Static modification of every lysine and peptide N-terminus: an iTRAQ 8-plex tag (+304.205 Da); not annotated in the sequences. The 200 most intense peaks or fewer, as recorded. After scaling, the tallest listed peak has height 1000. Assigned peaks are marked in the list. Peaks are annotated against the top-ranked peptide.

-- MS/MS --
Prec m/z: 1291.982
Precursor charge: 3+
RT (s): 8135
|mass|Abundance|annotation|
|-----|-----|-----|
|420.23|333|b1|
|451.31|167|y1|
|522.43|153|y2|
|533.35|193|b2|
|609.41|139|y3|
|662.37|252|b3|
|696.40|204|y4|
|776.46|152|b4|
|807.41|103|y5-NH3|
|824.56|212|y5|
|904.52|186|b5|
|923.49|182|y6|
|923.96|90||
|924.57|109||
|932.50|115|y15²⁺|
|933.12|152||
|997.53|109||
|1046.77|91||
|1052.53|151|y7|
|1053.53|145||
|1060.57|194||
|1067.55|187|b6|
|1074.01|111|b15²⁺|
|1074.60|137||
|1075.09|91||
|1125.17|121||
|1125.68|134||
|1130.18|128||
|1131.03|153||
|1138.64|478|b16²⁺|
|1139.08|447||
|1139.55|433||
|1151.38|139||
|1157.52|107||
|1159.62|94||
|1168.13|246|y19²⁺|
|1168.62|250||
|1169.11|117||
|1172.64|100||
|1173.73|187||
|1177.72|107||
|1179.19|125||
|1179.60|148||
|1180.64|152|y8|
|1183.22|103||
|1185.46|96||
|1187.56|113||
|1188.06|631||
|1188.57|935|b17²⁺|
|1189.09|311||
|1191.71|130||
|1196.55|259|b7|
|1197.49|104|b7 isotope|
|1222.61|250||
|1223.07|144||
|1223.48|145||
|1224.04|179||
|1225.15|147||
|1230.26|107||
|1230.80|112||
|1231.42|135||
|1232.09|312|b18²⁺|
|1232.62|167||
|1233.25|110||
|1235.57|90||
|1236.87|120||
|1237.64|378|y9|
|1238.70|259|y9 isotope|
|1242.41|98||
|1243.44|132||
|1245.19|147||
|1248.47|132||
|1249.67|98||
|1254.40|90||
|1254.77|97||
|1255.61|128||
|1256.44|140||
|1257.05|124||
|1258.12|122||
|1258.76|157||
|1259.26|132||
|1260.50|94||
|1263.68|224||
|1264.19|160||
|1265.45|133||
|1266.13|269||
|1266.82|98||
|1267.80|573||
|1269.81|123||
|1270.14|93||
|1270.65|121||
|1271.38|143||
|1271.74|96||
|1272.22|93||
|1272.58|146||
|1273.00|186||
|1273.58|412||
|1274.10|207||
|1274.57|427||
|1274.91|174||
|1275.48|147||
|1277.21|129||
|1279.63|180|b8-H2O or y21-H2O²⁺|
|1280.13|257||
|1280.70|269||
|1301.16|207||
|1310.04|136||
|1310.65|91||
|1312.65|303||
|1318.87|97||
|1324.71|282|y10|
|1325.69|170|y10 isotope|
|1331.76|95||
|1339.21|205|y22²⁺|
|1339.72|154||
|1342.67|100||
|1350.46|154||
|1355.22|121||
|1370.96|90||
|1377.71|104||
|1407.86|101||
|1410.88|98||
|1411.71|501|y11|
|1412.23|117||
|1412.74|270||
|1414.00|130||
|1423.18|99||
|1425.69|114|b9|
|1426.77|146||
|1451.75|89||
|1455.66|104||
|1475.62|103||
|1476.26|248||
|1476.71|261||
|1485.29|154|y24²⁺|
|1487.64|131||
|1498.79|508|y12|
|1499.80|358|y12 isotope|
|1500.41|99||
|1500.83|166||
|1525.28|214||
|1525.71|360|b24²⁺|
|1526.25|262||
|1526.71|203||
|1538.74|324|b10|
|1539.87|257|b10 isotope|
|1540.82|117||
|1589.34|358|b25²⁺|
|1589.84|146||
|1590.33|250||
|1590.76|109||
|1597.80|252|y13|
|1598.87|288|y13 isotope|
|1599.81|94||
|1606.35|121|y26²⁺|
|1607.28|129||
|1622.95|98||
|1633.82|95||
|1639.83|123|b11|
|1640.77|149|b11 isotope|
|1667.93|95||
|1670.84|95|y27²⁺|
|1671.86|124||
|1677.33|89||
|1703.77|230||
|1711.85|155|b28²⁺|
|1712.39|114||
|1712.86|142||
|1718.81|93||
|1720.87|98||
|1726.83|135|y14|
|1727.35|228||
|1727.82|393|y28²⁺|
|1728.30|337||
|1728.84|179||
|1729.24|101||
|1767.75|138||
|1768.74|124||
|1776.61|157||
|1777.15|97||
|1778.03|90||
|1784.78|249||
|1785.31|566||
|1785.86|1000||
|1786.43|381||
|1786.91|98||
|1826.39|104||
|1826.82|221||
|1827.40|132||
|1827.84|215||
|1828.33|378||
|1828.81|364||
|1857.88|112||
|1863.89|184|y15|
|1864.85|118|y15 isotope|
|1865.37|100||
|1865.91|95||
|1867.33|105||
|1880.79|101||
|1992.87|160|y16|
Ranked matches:
* DIENQYETQITQIEHEVSSSGQEVQSSAK via the M+1 peak - 40%
* DIENQYETQ[+0.9840]ITQIEHEVSSSGQEVQSSAK - 20%
* DIENQYETQITQ[+0.9840]IEHEVSSSGQEVQSSAK - 20%

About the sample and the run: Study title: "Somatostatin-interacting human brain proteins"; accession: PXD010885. The sample derives from Homo sapiens. Sample conditions: material: brain frontal lobe extract; clinical group: non-dementia postmortem; extract: streptavidin affinity capture eluate with biotinylated somatostatin peptide baits; mixed baits: SST28, SST14, SST14Δ7–10 control. Proteolysis was carried out with trypsin. Spectra from Orbitrap Fusion ETD, fragmentation method CID. Fragments were measured at unit resolution, so match them within 0.5 m/z.